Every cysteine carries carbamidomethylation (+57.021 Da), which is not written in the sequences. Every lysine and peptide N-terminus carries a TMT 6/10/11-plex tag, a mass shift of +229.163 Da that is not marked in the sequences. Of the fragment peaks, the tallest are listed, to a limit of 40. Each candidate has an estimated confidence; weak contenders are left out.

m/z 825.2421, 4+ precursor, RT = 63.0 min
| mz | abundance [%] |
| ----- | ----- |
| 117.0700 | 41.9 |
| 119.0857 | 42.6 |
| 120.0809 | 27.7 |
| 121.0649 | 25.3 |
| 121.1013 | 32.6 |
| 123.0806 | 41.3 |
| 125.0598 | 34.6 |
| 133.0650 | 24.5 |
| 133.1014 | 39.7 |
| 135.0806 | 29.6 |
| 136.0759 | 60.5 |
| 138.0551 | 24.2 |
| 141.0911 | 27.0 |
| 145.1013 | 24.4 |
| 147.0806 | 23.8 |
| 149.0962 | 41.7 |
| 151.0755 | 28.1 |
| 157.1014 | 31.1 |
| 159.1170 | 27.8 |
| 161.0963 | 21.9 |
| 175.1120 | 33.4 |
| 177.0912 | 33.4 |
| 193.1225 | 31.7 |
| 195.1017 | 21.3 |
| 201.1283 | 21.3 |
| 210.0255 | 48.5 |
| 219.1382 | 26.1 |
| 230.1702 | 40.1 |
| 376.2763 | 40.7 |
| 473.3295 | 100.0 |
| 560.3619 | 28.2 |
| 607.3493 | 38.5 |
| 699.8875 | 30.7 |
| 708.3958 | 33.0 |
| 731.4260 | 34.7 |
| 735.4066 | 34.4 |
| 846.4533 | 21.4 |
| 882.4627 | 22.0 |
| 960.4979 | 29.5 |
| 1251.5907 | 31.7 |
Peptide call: GKYSEVFEAINITNNEKVVVK (prob. 0.60)
Fragment ions: {"120.0809": "imm. F", "136.0759": "imm. Y", "230.1702": "intact tag", "376.2763": "y1", "699.8875": "b8 2+", "735.4066": "b9 2+"}

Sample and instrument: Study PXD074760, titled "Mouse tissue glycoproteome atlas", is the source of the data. The sample originates from Mus musculus. Sample details: strain: C57BL/6N; material: small intestine; extract: glycopeptide enriched (ZIC-HILIC); sex: 5 male and 5 female mice plus pooled reference in one TMT set. Digestion was done with trypsin. The measurements used Orbitrap Exploris 240 as the mass spectrometer and HCD for fragmentation.